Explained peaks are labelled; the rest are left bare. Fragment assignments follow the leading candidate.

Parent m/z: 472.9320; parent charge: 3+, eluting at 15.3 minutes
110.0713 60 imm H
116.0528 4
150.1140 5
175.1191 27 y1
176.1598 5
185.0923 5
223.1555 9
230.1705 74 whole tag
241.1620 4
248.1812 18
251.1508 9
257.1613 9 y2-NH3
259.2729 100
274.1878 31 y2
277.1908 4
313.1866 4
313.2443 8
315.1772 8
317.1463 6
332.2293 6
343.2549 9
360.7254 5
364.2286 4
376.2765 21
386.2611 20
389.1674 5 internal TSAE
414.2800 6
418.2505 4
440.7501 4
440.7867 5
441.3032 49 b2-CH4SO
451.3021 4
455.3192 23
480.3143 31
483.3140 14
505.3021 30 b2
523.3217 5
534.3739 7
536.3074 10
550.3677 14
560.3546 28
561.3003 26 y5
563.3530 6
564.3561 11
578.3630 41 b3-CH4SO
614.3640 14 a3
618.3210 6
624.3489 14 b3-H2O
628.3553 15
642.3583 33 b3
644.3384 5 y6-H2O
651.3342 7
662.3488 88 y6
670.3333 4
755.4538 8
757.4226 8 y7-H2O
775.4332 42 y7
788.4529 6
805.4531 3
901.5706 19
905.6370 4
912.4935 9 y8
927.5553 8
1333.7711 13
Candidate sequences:
1. M(+15.99)K(+229.16)HLTSAEVR (prob. 99%)
PTMs: oxidation on M1 and a TMT 6/10/11-plex tag on K2 | Formula: C57[13C]4H106N17[15N]O18S | Calculated mass: 1415.7758 Da | Intensity explained: 52% | Source protein: Alanine--tRNA ligase (alaS, O34526) | Measured neutral mass: 1415.774 Da | Order taken from the database: M1-K2, S6-E8

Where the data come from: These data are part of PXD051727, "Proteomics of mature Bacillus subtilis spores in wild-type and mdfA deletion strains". The material is from Bacillus subtilis PY79. Recorded for this sample: strain: PY79; material: mature spores; extract: high pH reversed-phase peptide fraction; fraction: 3. Protease: trypsin. Acquisition was done on Orbitrap Fusion.